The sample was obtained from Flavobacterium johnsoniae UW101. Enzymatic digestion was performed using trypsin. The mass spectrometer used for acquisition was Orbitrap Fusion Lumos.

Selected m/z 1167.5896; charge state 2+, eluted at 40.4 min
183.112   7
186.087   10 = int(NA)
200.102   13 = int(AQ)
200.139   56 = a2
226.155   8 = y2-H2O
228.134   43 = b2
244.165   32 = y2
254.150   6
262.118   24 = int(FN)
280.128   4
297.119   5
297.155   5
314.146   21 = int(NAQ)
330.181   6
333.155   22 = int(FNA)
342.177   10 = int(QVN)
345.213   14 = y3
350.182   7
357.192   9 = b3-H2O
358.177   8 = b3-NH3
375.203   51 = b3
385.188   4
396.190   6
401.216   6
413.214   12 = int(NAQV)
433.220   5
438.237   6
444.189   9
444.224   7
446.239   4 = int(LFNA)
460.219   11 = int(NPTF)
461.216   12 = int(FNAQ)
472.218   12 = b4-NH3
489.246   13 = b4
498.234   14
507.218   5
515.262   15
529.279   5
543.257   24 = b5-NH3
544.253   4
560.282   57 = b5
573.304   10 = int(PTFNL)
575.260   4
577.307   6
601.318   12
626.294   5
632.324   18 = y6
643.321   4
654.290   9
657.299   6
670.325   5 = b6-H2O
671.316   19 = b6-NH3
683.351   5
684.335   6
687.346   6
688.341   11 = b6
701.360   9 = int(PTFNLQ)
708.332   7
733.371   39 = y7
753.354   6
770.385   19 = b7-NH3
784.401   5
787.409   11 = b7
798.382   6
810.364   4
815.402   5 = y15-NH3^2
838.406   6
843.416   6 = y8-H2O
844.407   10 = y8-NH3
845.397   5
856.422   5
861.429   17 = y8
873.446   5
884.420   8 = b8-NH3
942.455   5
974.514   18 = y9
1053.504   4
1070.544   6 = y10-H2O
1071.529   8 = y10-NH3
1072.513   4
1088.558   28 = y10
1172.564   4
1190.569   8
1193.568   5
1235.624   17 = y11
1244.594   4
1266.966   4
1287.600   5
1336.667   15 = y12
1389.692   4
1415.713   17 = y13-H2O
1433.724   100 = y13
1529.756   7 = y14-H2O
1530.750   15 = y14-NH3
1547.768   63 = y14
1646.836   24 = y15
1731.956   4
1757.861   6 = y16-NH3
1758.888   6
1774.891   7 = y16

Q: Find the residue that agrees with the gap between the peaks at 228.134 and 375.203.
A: The step is 147.069; phenylalanine (F) has residue mass 147.068 and matches it.

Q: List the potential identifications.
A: NLFNAQVNPTFNLQTASETPK [very strong]